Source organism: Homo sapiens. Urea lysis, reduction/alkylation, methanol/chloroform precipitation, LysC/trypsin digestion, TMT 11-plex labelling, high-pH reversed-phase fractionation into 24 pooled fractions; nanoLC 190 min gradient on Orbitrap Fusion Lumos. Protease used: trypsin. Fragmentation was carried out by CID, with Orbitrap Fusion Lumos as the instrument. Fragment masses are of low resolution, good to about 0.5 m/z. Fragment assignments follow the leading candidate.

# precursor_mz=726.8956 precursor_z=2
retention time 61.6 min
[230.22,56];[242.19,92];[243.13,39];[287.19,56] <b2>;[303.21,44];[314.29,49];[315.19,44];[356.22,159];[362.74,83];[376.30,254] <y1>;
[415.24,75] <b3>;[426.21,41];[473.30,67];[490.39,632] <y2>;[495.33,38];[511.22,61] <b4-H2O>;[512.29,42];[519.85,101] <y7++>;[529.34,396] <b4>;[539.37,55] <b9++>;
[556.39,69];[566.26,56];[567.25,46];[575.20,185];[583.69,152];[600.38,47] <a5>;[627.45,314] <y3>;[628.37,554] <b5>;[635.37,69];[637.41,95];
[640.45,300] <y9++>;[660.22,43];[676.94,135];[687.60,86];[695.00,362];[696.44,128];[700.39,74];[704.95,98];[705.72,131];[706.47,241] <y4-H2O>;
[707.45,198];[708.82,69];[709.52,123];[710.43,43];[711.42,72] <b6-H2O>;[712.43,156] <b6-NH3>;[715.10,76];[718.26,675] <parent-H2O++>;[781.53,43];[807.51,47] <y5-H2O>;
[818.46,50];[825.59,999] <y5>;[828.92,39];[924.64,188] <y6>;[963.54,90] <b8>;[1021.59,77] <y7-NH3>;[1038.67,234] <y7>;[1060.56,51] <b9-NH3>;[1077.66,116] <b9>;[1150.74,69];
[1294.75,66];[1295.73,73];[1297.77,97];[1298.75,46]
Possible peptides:
- (+42.01)-MLQNVTPHNK(+229.16) [confident]
Mass error: +0.6 ppm
Explained intensity: 63%
Bond coverage: 8 of 9
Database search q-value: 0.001
Source protein: Bromodomain-containing protein 2 (BRD2, P25440)
Species: Homo sapiens
Precursor neutral mass: 1451.777 Da